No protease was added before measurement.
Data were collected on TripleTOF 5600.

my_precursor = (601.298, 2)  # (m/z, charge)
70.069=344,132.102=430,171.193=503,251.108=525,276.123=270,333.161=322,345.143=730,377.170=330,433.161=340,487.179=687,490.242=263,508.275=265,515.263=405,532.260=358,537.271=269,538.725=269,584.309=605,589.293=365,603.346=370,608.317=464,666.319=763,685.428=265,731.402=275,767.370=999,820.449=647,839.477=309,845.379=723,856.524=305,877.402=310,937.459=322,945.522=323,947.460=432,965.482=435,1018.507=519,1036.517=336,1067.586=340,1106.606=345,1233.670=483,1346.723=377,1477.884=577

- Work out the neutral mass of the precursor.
  Multiplying (m/z − 1.00728) by 2 gives a neutral mass of 1200.581 Da.

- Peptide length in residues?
  11 residues.

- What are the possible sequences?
  SEQLAHTPTAF
Assignment confidence: confident
Close rivals: none found

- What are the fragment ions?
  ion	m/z
b3	345.143
b6	666.319
b7	767.370
b9	965.482
b10	1036.517
b9-H2O	947.460
b10-H2O	1018.507

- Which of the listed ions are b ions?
  b3, b6, b7, b9 and b10.